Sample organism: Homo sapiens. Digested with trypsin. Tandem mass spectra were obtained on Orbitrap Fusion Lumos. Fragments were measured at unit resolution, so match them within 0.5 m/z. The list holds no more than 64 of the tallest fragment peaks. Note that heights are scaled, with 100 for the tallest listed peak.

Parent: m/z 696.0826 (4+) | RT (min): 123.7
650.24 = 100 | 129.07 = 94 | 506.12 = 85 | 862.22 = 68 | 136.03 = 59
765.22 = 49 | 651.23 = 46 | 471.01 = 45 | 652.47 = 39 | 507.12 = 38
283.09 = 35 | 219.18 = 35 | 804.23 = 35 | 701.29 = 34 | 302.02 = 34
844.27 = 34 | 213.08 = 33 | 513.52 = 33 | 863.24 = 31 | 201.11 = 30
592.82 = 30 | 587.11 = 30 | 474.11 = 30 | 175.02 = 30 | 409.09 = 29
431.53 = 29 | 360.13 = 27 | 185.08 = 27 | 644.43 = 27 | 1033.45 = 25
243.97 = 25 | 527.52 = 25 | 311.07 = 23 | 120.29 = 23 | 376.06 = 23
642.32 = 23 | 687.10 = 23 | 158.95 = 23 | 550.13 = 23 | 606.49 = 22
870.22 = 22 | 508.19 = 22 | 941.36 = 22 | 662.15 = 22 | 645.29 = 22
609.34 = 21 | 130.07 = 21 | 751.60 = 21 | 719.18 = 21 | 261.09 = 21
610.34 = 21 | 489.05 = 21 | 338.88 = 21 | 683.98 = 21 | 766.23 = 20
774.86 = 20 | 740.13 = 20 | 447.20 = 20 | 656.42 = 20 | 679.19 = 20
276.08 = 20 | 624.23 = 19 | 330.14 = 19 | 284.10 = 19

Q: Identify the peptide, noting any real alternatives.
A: YFKPGM(ox)PFDLM(ox)VFVTNPDGSPAYR
ID confidence: almost certain, 98%

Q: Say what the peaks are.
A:
imm Y	136.03
y1	175.02
a2	283.09
b2	311.07
y3	409.09
y8++	431.53
y4	506.12
y4 13C	507.12
b9++	550.13
y6	650.24
y6 13C	651.23
y12++	662.15
b6	740.13
y7	765.22
y7 13C	766.23
y8	862.22
y8 13C	863.24

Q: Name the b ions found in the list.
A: b2, b6 and b9.